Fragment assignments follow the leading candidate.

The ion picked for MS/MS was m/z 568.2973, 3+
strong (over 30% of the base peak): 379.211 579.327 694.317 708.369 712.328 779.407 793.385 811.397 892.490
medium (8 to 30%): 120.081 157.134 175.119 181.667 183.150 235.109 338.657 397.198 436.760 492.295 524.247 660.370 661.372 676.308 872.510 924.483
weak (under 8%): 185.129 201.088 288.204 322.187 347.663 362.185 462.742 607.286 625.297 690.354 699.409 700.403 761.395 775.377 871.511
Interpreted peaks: 175.119 is y1 +R | 322.187 is y2 +F | 379.211 is y3 +G | 492.295 is y4 +L | 579.327 is y5 +S | 708.369 is y6 +E | 779.407 is y7 +A | 892.490 is y8 +L | 524.247 is b5 | 625.297 is b6 +T | 712.328 is b7 +S | 811.397 is b8 +V | 924.483 is b9 +L | 462.742 is b9^2+ | 362.185 is y3-NH3 | 690.354 is y6-H2O | 761.395 is y7-H2O | 607.286 is b6-H2O | 694.317 is b7-H2O | 347.663 is b7-H2O^2+ | 793.385 is b8-H2O | 397.198 is b8-H2O^2+ | 157.134 is internal LA-CO | 185.129 is internal LA | 201.088 is internal AE | 120.081 is imm. F
Proposed sequence: VHDTATSVLAESLGFR (very strong)
Theoretical neutral mass: 1701.8686 Da
Error: +0.9 ppm
Bonds covered: 11 of 15
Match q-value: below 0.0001
Protein match: Probable histone acetyltransferase Rv0428c (Rv0428c, P96274)
Species: Mycobacterium tuberculosis

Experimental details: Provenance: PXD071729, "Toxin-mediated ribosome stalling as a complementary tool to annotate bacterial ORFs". Organism of origin: Mycobacterium tuberculosis H37Rv. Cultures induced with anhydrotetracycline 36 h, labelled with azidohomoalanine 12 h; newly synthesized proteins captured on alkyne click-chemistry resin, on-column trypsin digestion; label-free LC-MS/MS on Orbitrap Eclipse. Proteins were digested with trypsin. Source instrument: Orbitrap Eclipse.